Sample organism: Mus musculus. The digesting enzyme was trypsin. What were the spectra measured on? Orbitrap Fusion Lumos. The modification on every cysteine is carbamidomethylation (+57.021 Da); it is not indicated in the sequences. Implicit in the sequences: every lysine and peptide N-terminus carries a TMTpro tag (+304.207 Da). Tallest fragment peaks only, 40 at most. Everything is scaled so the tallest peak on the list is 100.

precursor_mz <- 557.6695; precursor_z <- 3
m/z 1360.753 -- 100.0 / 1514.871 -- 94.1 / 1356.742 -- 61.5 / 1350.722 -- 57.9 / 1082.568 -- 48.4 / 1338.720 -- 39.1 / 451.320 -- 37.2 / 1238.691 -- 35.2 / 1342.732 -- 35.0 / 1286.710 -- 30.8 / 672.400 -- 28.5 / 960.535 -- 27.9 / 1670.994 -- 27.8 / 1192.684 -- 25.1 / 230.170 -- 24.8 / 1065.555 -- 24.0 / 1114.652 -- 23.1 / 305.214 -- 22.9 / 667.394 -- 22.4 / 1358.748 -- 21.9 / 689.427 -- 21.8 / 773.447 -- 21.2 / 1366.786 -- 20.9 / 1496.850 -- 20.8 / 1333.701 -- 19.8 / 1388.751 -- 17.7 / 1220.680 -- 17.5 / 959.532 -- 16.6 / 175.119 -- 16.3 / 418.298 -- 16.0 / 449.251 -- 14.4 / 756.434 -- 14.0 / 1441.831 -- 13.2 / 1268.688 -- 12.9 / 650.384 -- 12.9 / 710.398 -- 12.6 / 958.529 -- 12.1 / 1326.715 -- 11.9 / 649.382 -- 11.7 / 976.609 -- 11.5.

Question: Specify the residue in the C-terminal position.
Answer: Lysine, written K.

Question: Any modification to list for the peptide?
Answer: No, none.

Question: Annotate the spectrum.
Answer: y1 451.320, y3 667.394, b1 418.298, b3 689.427, b8 1220.680, y3-H2O 649.382, b3-NH3 672.400, b4-NH3 773.447, a8 1192.684, p 1670.994, tag ion 305.214

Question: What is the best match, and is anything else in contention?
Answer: LRDTLTSEK
Confidence: 99%

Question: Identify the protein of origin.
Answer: Calcyclin-binding protein (Cacybp, Q9CXW3), residues 27 to 35.

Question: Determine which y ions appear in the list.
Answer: y1 and y3.